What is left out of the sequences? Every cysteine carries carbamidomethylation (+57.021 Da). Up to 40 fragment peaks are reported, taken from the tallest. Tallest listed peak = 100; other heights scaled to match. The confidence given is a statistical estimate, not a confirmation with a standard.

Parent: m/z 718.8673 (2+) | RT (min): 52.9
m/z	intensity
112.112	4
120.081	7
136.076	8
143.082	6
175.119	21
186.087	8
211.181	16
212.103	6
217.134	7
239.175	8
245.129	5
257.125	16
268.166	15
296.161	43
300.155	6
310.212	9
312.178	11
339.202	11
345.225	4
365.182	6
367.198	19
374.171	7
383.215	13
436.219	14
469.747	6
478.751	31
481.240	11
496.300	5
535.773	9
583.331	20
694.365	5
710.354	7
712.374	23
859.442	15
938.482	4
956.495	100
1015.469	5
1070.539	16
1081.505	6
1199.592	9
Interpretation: [-17.0265]-QLAANPFESIAHR [0.99]
PTMs: cyclisation to pyroglutamate on the N-terminus
Elemental formula: C64H97N19O19
Mass error: -0.5 ppm
Explained intensity: 83%
From protein: S-methyl-5'-thioadenosine phosphorylase (mtnP, P0DJF8)
Residues: 281-293
Measured neutral mass: 1435.720 Da
Stretches of unproven order: Q1-A3
Labelled peaks: 120.08 = imm. F; 143.08 = internal-AA; 175.12 = y1; 186.09 = internal-AN; 212.10 = internal-NP; 217.13 = internal-PF-CO; 245.13 = internal-PF; 257.13 = internal-AAN; 268.17 = a3; 296.16 = b3; 312.18 = y2; 339.20 = a4; 367.20 = b4; 374.17 = internal-PFE; 383.22 = y3; 469.75 = y8-H2O 2+; 478.75 = y8 2+; 481.24 = b5; 496.30 = y4; 535.77 = y9 2+; 583.33 = y5; 694.37 = y6-H2O; 710.35 = precursor-NH3 2+; 712.37 = y6; 859.44 = y7; 938.48 = y8-H2O; 956.50 = y8; 1070.54 = y9

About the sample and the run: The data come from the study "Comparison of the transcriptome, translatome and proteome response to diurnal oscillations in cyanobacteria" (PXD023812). The sample was taken from Synechocystis sp. PCC 6803 substr. GT-I. The sample: strain: PCC 6803 substrain GT-I; material: cells; medium: BG-11; setting: turbidostat photobioreactor, artificial day-night light regime, 7% CO2. Proteins were cut into peptides with trypsin. Instrument and fragmentation method: Q Exactive HF, HCD.